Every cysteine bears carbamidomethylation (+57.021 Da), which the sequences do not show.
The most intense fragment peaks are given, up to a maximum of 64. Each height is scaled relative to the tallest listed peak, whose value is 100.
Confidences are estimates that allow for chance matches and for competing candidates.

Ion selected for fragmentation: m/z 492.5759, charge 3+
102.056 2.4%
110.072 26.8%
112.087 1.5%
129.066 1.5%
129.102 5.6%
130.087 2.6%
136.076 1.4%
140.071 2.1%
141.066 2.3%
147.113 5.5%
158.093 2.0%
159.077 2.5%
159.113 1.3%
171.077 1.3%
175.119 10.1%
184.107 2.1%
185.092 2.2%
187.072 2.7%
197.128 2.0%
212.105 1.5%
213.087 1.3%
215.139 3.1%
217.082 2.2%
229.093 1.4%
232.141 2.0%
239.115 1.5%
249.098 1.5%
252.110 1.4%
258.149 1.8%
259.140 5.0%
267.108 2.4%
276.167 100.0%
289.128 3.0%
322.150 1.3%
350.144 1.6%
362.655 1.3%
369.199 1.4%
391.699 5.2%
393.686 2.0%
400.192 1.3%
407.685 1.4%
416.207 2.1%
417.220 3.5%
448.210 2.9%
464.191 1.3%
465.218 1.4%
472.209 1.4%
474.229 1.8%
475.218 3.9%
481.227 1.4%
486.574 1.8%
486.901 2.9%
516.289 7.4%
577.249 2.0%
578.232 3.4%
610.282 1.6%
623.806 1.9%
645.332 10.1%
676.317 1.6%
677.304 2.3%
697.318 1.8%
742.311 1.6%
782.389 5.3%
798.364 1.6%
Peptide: QTHNNVHEVNQR
Conf.: confident, 99%
Alternatives: n/a
Formula: C59H94N24O21; Monoisotopic mass: 1474.7025 Da; Precursor mass error: +2.3 ppm; Share of listed intensity explained: 37%; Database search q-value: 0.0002; Organism: Caenorhabditis elegans; Residues whose order the peaks leave open: Q1-T2, H3-V6, N10-Q11
Interpreted peaks: y1 at 175.119; y3 at 417.220; y4 at 516.289; y5 at 645.332; y6 at 782.389; y6^2 at 391.699; y10^2 at 623.806; y10^3 at 416.207; y1-NH3 at 158.093; y3-NH3 at 400.192; b2-H2O at 212.105; b2-NH3 at 213.087; b3-NH3 at 350.144; b4-NH3 at 464.191; b5-H2O at 577.249; b5-NH3 at 578.232; b5-H2O^2 at 289.128; b6-H2O at 676.317; b6-NH3 at 677.304; b7-NH3^2 at 407.685; b8-NH3^2 at 472.209; parent-H2O^3 at 486.574; parent-NH3^3 at 486.901; HNNV internal at 465.218; imm(E) at 102.056; imm(H) at 110.072; imm(R-NH3) at 112.087

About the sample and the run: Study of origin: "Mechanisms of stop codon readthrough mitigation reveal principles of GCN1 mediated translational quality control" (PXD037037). Species in the dataset: Caenorhabditis elegans and Homo sapiens. Enzyme used for proteolysis: trypsin. MS/MS on Q Exactive HF, fragmentation by HCD.